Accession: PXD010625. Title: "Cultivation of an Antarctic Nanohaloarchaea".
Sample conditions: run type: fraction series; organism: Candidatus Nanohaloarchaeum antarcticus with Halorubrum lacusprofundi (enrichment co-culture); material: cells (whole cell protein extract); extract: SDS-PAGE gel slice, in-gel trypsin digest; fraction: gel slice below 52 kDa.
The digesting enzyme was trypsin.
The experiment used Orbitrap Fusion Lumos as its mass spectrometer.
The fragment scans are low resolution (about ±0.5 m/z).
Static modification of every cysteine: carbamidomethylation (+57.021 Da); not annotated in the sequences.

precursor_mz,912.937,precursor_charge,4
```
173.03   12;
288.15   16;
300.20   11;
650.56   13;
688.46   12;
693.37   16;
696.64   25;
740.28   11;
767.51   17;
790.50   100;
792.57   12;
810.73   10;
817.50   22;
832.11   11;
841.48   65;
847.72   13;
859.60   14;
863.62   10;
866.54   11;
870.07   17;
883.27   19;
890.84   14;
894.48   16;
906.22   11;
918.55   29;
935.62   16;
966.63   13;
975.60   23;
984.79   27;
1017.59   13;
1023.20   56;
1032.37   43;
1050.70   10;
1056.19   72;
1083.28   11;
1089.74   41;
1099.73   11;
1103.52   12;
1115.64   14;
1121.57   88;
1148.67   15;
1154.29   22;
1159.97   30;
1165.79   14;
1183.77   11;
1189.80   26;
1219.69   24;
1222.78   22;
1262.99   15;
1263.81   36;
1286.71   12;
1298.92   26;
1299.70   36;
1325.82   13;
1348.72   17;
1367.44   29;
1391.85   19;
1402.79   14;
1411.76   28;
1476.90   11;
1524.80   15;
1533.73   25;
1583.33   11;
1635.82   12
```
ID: TADPVVDFAHAFAEDLGKETWEADDKPGFVTNR
Match confidence: secure
Other candidates: none
Formula: C163H238N42O54
Calculated mass: 3647.7169 Da
Share of listed intensity explained: 70%
Measured neutral mass: 3647.719 Da
Residues the ladder does not order: T1-A2, P4-V5, G17-K18, T20-W21, G28-R33
Peak assignments:
m/z 173.03: b2
m/z 288.15: b3
m/z 688.46: y18 3+
m/z 693.37: y6
m/z 790.50: y7
m/z 817.50: a8
m/z 841.48: b16-H2O 2+
m/z 866.54: y23 3+
m/z 870.07: b17-H2O 2+
m/z 883.27: y15 2+
m/z 918.55: y8
m/z 935.62: y25 3+
m/z 966.63: y17-H2O 2+
m/z 975.60: y17 2+
m/z 984.79: y26 3+
m/z 1023.20: y27 3+ or y18-H2O 2+
m/z 1032.37: y18 2+
m/z 1056.19: y28 3+
m/z 1089.74: y19 2+
m/z 1121.57: y30 3+
m/z 1148.67: y10
m/z 1154.29: y20 2+
m/z 1159.97: y31 3+
m/z 1189.80: y21 2+
m/z 1219.69: y11
m/z 1262.99: y22 2+
m/z 1298.92: y23 2+
m/z 1299.70: b24-H2O 2+
m/z 1348.72: y12
m/z 1367.44: y24 2+
m/z 1402.79: y25 2+
m/z 1524.80: y27-H2O 2+
m/z 1533.73: y27 2+
m/z 1583.33: y28 2+
m/z 1635.82: y14